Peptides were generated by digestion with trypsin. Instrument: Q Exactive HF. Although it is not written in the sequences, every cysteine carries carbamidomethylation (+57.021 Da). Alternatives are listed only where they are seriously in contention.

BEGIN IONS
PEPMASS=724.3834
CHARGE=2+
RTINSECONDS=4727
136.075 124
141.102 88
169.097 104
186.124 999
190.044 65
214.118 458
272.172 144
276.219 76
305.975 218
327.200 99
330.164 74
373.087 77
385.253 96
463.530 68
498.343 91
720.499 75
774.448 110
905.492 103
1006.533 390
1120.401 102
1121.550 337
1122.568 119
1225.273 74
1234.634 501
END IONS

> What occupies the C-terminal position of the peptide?
Arginine [R].

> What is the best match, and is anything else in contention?
#1 NVLDTMFELLPR, probability 99%

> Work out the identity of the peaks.
* 186.124 = a2+
* 214.118 = b2+
* 272.172 = y2+
* 327.200 = b3+
* 330.164 = internal LDT
* 385.253 = y3+
* 498.343 = y4+
* 774.448 = y6+
* 905.492 = y7+
* 1006.533 = y8+
* 1121.550 = y9+
* 1234.634 = y10+

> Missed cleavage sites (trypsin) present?
It has none.

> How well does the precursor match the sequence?
m/z calculated: 724.3843. Resulting error: -1.3 ppm.

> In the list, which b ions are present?
b2 and b3.